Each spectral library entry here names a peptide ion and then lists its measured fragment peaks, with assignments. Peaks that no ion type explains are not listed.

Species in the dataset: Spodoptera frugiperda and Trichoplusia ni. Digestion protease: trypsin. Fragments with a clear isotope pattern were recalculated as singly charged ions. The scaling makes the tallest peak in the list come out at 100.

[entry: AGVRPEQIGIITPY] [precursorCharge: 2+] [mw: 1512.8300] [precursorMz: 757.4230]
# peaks
(136.076 14) (imm(Y)),
(182.081 3) (y1),
(279.134 100) (y2),
(380.182 13) (y3),
(384.231 4) (b4),
(610.331 5) (b6),
(738.389 7) (b7),
(823.476 6) (a8),
(851.475 6) (b8),
(908.494 34) (b9),
(993.583 19) (a10),
(1021.578 26) (b10),
(1106.668 17) (a11),
(1134.662 10) (b11),
(1207.716 21) (a12),
(1217.698 8) (b12-H2O),
(1235.709 15) (b12)
Estimated probability: 99%